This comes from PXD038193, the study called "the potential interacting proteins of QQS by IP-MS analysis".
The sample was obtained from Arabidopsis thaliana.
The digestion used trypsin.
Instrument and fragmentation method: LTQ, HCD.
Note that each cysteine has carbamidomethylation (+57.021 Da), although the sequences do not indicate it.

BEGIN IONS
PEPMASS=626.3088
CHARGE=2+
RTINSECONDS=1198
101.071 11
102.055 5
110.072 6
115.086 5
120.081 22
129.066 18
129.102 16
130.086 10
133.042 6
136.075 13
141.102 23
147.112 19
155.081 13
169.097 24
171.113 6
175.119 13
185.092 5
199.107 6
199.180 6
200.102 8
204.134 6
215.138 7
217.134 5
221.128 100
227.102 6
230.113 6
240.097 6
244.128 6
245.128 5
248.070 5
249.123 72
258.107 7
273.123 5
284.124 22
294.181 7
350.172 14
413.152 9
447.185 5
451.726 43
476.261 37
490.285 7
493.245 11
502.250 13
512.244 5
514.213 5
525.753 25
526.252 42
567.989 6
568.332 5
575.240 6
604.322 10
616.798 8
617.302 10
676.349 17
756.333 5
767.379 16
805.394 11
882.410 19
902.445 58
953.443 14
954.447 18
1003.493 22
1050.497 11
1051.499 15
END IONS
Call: TFTPEGETLEK, probability 99%
Elemental formula: C55H86N12O21; Precursor mass error: -0.0 ppm; Intensity explained: 52%; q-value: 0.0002; Protein match: Beta-amylase 3, chloroplastic (BAM3, O23553); Species: Arabidopsis thaliana
Explained peaks:
147.112,y1
490.285,y4
676.349,y6
805.394,y7
902.445,y8
451.726,y8²⁺
1003.493,y9
502.250,y9²⁺
249.123,b2
350.172,b3
129.102,y1-H2O
130.086,y1-NH3
493.245,y9-H2O²⁺
221.128,a2
617.302,p-H2O²⁺
171.113,internal TP-CO
199.107,internal TP
215.138,internal TL
227.102,internal PE
284.124,internal PEG
514.213,internal PEGET
102.055,imm. E
120.081,imm. F
Likely co-fragmented peptide: AGAPADYQPGFR, charge 2, m/z 625.30; its peaks: b2 129.066, y1 175.119, b3 200.102, y4 476.261, y5 604.322, y6 767.379, y7 882.410, y8 953.443, y9 1050.497